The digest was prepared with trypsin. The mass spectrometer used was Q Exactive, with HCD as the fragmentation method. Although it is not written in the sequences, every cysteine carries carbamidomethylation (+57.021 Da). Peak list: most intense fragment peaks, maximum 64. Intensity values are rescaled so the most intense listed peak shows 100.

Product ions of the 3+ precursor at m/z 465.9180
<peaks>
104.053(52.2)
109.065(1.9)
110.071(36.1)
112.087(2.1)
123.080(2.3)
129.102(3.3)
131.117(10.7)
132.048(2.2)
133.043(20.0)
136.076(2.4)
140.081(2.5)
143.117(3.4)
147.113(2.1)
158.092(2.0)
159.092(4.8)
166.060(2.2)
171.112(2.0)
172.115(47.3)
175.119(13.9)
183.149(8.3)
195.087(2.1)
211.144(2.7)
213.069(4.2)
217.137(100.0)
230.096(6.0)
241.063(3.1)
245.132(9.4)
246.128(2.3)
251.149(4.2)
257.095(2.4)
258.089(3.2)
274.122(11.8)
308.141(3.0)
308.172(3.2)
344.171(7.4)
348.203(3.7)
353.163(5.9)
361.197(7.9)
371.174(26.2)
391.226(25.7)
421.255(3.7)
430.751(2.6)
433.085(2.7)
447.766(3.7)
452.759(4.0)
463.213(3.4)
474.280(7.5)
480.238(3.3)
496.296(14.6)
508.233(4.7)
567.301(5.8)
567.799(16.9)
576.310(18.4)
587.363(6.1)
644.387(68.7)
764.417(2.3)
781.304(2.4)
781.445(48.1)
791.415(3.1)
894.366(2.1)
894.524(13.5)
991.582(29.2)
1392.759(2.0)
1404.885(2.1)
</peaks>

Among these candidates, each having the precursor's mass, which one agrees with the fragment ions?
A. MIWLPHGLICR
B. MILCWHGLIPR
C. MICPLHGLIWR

Option C. Matching the b and y ions to the spectrum gives 3 for A, 3 for B and 13 for C.

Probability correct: 99%
Peak annotations:
m/z 217.137: a2
m/z 644.387: y5
m/z 104.053: imm M
m/z 781.445: y6
m/z 110.071: imm H
m/z 991.582: y8
m/z 371.174: int(ICP)
m/z 391.226: y6++
m/z 133.043: imm C(cam)
m/z 576.310: y9++
m/z 567.799: y9-NH3++
m/z 496.296: y8++
m/z 175.119: y1
m/z 894.524: y7
m/z 274.122: int(IC)
m/z 245.132: b2
m/z 183.149: int(PL-CO)
m/z 361.197: y2
m/z 474.280: y3
m/z 344.171: y2-NH3
m/z 587.363: y4
m/z 230.096: int(CP-CO)
m/z 159.092: imm W
m/z 508.233: int(CPLH)
m/z 251.149: int(LH)
m/z 421.255: int(LHGL)
m/z 447.766: y7++
m/z 348.203: int(PLH)
m/z 143.117: int(GL-CO)
m/z 308.172: int(LHG)
m/z 258.089: int(CP)
m/z 211.144: int(PL)
m/z 246.128: int(IC-CO)
m/z 764.417: y6-NH3
m/z 195.087: int(HG)
m/z 112.087: imm R-NH3
m/z 171.112: int(GL)
m/z 158.092: y1-NH3